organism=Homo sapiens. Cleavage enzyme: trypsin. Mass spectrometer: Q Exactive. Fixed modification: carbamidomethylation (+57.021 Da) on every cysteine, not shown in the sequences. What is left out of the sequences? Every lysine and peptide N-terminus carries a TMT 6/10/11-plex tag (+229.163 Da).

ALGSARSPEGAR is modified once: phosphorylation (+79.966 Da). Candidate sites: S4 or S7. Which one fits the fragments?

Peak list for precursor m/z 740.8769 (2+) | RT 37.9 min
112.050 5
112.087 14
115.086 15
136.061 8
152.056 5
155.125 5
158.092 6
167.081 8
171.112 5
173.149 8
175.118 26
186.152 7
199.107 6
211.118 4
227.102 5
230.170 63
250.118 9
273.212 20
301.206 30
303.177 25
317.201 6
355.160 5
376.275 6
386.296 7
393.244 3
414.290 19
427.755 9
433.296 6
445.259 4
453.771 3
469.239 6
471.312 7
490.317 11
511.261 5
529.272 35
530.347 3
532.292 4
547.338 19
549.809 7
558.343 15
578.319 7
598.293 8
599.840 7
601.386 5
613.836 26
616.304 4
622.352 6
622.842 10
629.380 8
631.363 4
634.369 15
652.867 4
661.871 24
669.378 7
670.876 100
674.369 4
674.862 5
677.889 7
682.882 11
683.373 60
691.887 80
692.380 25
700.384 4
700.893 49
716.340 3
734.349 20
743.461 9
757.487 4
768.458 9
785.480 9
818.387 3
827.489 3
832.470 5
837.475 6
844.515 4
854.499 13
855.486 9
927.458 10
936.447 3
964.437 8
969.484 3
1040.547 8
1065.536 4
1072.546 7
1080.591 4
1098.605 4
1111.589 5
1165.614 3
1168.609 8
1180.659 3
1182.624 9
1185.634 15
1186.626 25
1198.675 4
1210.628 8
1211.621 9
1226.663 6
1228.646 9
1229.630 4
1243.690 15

b4 at 558.343, b5 at 629.380 and b6 at 785.480 will fit S7 but will not fit S4. ALGSARS[Phospho]PEGAR, with S7 as the site.

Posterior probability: 0.99
Fragment annotation: prec-H3PO4 2+ (691.887), whole tag (230.170), y5 (529.272), b1 (301.206), y1 (175.118), y3 (303.177), a1 (273.212), b2 (414.290), b4 (558.343), immonium R-NH3 (112.087), b7-H3PO4 (854.499), b6-NH3 (768.458), b6 (785.480), b7-H3PO4 2+ (427.755), b5 (629.380), y6-H3PO4 (598.293), a2 (386.296), b3 (471.312), y1-NH3 (158.092), internal-PEGA (355.160), a5 (601.386), y5-H2O (511.261), b9-H3PO4 (1080.591), a6 (757.487), y10-H3PO4 (969.484), b6 2+ (393.244), a4 (530.347)